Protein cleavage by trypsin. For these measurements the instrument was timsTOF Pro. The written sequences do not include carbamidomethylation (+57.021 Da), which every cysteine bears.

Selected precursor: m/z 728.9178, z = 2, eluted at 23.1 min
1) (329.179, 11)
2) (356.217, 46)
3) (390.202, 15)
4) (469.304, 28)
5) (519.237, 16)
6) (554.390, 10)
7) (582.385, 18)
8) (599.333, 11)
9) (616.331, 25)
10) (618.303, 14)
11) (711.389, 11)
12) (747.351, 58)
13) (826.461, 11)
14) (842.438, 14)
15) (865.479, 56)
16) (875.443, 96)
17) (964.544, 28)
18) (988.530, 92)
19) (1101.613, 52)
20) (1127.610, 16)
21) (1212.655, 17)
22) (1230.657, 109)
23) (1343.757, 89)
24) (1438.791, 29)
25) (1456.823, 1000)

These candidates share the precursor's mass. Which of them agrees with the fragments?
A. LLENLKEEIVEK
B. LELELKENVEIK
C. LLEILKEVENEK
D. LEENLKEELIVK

Candidate C: LLEILKEVENEK.

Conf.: secure
Labelled peaks:
356.217,b(3)
390.202,y(3)
469.304,b(4)
519.237,y(4)
554.390,a(5)
582.385,b(5)
618.303,y(5)
747.351,y(6)
875.443,y(7)
988.530,y(8)
1101.613,y(9)
1212.655,y(10)-H2O
1230.657,y(10)
1343.757,y(11)
1456.823,precursor